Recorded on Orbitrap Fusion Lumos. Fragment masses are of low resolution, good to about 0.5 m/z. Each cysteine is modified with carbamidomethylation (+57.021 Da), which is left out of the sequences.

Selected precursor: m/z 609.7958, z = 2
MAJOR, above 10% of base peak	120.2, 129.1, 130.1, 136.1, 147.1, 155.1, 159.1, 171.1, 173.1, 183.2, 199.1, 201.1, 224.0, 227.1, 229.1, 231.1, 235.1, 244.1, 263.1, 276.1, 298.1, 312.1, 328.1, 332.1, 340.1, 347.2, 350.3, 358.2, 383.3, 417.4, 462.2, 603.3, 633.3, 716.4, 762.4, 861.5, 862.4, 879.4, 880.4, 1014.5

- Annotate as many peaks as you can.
    120.2 Imm-F
  129.1 y_1-H2O
  147.1 y_1
  159.1 Imm-W
  231.1 a_2
  276.1 y_2
  340.1 b_3-H2O
  358.2 b_3
  462.2 y_3
  633.3 y_5
  762.4 y_6
  861.5 y_7

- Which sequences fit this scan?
  [Gln->pyro-Glu]-QFVVENGWEK - almost certain, 99%

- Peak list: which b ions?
  b3.

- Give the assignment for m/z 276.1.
  m/z: 276.1 | Ion: y_2 | Description: the last 2 residues (EK), charge 1+